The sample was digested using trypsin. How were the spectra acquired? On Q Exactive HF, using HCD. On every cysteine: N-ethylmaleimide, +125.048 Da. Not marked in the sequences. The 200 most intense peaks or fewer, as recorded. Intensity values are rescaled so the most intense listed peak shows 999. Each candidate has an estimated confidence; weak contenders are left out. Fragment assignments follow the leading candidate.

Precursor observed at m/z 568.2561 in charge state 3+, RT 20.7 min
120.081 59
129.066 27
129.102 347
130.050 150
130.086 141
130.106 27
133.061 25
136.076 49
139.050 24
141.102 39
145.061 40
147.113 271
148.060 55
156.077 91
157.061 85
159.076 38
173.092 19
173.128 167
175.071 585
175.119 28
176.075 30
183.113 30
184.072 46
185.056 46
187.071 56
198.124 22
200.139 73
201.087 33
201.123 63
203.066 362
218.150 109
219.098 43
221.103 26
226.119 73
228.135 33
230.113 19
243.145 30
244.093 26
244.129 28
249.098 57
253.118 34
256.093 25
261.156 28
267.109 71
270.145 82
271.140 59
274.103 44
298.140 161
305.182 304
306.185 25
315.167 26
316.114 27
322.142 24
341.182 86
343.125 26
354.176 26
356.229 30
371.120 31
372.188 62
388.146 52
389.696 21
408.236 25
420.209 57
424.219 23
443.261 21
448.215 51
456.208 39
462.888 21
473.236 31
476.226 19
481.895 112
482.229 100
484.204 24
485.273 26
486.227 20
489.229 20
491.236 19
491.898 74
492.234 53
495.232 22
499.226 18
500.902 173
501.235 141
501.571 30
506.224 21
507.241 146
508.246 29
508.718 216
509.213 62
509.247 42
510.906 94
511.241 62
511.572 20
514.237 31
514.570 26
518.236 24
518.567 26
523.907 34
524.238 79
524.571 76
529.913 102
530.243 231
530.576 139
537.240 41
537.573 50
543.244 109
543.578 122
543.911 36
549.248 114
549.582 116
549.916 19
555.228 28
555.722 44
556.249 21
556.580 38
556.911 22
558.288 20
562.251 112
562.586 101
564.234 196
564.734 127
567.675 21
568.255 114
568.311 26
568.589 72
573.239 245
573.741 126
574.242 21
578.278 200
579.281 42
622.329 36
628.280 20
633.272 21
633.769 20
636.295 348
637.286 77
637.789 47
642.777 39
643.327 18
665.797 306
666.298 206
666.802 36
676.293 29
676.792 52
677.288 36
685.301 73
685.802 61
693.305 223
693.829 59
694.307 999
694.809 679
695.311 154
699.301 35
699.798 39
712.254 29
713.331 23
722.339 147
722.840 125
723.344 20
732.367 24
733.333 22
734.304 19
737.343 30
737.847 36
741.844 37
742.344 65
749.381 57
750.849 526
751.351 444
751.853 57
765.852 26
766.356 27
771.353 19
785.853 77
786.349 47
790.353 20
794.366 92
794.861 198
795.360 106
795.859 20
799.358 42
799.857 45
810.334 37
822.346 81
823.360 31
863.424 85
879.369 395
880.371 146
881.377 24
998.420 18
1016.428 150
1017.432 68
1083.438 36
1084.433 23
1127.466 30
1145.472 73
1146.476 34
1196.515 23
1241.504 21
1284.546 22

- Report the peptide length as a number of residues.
  Residues: 15.

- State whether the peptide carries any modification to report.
  Yes. Reportable: a diglycine remnant of ubiquitin on K4.

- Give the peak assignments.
  y1-H2O	129.102
y1-NH3	130.086
y1-H2O M+1	130.106
y1	147.113
int AS	159.076
a2	175.071
a2 M+1	176.075
b2-H2O	185.056
int GE	187.071
y2-H2O	200.139
y2-NH3	201.123
b2	203.066
y2	218.150
int EH-H2O	249.098
int DAS-H2O	256.093
int EH	267.109
int DAS	274.103
b3-H2O	298.140
y3	305.182
y3 M+1	306.185
int EDA	316.114
int K(gg)E-H2O	354.176
int LK(gg)	356.229
int K(gg)E	372.188
y4	420.209
int SLK(gg)	443.261
int LK(gg)E	485.273
y5-H2O	489.229
int K(gg)EH-H2O	491.236
y13+++	500.902
y13+++ M+1	501.235
y13+++ M+2	501.571
y5	507.241
y5 M+1	508.246
y10++	508.718
int K(gg)EH	509.247
y14+++	529.913
b4	558.288
p-H2O+++	562.251
p-H2O+++ M+1	562.586
y11-H2O++	564.234
y11-H2O++ M+1	564.734
p+++	568.255
p+++ M+1	568.589
y11++	573.239
y11++ M+1	573.741
y11++ M+2	574.242
y6	578.278
y6 M+1	579.281
int LK(gg)EH	622.329
b11-H2O++	633.272
b11-H2O++ M+1	633.769
y12-H2O++	685.301
y12-H2O++ M+1	685.802
y7	693.305
y12++	694.307
y12++ M+1	694.809
y12++ M+2	695.311
b12++	699.798
b13-H2O++	734.304
y13-H2O++	741.844
y13-H2O++ M+1	742.344
y13++	750.849
y13++ M+1	751.351
y13++ M+2	751.853
y14-NH3++	785.853
y14-NH3++ M+1	786.349
y14++	794.366
y8	822.346
y9	879.369
y9 M+1	880.371
y9 M+2	881.377
y10-H2O	998.420
y10	1016.428
y10 M+1	1017.432
y11-H2O	1127.466
y11	1145.472
y11 M+1	1146.476
b10	1196.515

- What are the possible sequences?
    DSLK(gg)EHGEDASDSAK - firm, 99%